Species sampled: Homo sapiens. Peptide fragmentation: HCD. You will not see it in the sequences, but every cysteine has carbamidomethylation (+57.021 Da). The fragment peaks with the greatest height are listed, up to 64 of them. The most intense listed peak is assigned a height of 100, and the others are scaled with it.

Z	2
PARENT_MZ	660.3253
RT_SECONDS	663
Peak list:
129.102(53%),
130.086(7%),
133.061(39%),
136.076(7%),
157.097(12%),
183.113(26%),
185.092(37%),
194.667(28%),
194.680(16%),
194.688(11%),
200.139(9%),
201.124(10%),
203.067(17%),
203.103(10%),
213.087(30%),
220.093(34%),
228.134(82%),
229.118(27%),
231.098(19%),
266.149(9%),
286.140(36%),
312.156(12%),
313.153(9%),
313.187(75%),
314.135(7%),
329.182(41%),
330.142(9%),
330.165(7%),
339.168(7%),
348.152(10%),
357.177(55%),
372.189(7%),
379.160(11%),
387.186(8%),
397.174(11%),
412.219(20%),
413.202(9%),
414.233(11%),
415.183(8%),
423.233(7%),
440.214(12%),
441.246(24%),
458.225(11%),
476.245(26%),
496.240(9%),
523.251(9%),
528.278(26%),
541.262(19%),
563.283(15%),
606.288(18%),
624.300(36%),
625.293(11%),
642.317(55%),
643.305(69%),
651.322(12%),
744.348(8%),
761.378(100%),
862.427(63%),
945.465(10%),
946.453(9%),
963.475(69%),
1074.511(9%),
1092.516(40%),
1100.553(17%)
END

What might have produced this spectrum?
{"AGVETTTPSKQSN": "99%"}

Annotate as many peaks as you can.
* 129.102 = int(GV-CO)
* 133.061 = y1
* 157.097 = int(GV)
* 185.092 = int(PS)
* 200.139 = a3
* 201.124 = int(VE-CO)
* 203.067 = y2-NH3
* 203.103 = int(TT)
* 213.087 = int(ET-H2O)
* 220.093 = y2
* 228.134 = b3
* 229.118 = int(VE)
* 231.098 = int(ET)
* 286.140 = int(GVE)
* 312.156 = int(VET-H2O)
* 313.187 = int(PSK)
* 329.182 = a4
* 330.142 = y3-H2O
* 330.165 = int(VET)
* 339.168 = b4-H2O
* 348.152 = y3
* 357.177 = b4
* 372.189 = y7-H2O++
* 387.186 = int(GVET)
* 414.233 = int(TPSK)
* 440.214 = b5-H2O
* 441.246 = int(PSKQ)
* 458.225 = b5
* 476.245 = y4
* 528.278 = int(PSKQS)
* 541.262 = b6-H2O
* 563.283 = y5
* 643.305 = y6-NH3
* 651.322 = prec-H2O++
* 744.348 = y7-NH3
* 761.378 = y7
* 862.427 = y8
* 945.465 = y9-H2O
* 946.453 = y9-NH3
* 963.475 = y9
* 1074.511 = y10-H2O
* 1092.516 = y10
* 1100.553 = b11

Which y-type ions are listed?
y1, y2, y3, y4, y5, y7, y8, y9 and y10.

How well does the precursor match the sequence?
The error is -0.3 ppm, given a calculated m/z of 660.3255.

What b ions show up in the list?
b3, b4, b5 and b11.